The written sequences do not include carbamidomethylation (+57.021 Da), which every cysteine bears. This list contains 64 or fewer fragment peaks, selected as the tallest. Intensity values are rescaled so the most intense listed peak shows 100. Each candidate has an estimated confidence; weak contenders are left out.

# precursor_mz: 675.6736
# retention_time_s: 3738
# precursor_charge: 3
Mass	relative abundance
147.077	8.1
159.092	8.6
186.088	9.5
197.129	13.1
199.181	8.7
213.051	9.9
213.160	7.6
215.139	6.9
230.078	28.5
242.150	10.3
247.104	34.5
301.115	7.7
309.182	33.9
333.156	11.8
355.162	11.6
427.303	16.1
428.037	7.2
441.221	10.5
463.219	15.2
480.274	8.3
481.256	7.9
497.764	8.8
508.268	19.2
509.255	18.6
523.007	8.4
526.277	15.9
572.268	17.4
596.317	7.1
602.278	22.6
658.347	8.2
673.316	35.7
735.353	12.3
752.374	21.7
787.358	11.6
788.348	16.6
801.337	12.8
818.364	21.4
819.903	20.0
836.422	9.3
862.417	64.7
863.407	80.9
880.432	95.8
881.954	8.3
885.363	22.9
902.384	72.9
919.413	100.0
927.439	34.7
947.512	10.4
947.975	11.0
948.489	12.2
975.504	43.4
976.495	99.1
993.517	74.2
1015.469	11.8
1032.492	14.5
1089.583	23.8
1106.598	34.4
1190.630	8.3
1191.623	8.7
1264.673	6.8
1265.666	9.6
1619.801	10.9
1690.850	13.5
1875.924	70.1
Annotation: 247.104 [y2 +NN], 818.364 [y8], 919.413 [y9 +T], 1032.492 [y10 +I], 242.150 [b2 +QL], 526.277 [b4 +FH], 752.374 [b6 +PE], 880.432 [b7 +Q], 993.517 [b8 +L], 1106.598 [b9 +I], 1264.673 [b11 +TG], 230.078 [y2-17], 301.115 [y3-17], 801.337 [y8-17], 902.384 [y9-17], 1015.469 [y10-17], 508.268 [b4-18], 509.255 [b4-17], 735.353 [b6-17], 862.417 [b7-18], 863.407 [b7-17], 975.504 [b8-18], 976.495 [b8-17], 1089.583 [b9-17], 1190.630 [b10-17], 1619.801 [b14-17], 1690.850 [b15-17], 1875.924 [b17-17], 186.088 [internal AN], 197.129 [internal IT-18], 215.139 [internal IT], 355.162 [internal PEQ], 1191.623 [b10-17 isotope], 1265.666 [b11 isotope]
Best match: QLFHPEQLITGKEDAANN
P(correct): 75%
Close rivals: QIFHPEQLITGKEDAANN [20%]

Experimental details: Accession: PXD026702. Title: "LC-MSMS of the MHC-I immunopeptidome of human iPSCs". This one is from Homo sapiens. Sample conditions: strain: Fibro-iPSC; material: cells; treatment: untreated; extract: MHC class I immunoprecipitation (W6/32). No digest: the peptides were measured without adding a protease. The instrument in this experiment was Q Exactive HF.